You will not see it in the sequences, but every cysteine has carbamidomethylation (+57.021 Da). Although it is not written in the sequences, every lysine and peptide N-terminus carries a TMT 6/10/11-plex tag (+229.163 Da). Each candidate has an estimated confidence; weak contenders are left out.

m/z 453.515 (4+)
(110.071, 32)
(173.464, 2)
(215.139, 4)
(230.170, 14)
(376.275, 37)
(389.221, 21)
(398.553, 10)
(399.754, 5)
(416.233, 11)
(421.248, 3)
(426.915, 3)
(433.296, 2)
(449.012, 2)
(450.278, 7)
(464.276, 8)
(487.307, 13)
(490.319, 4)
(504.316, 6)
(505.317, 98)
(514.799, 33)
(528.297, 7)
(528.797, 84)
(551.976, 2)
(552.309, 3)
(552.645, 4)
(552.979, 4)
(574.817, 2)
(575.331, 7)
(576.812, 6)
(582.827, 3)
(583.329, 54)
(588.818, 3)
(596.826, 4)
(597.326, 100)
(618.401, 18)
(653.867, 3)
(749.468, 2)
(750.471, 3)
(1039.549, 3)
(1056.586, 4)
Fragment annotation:
110.07  imm H
230.17  tag ion
376.28  y1
398.55  b8 3+
399.75  b5 2+
416.23  b2
449.01  prec-H2O 4+
464.28  b6 2+
487.31  y2-H2O
505.32  y2
528.80  b7 2+
576.81  y7-NH3 2+
588.82  b8-NH3 2+
597.33  b8 2+
618.40  y3
653.87  b9 2+
1056.59  b7
Top hit: GELLREEHIEK (99%)
Monoisotopic mass: 1810.0354 Da
Explained intensity: 71%
Bonds covered: 7 of 10
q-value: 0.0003
Taxon: Chaetomium thermophilum
Observed mass: 1810.031 Da
Residues the ladder does not order: G1-E2, L3-R5

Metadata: This one is from Thermochaetoides thermophila. Proteolysis: trypsin. MS2 spectra: HCD, acquired on Q Exactive Plus.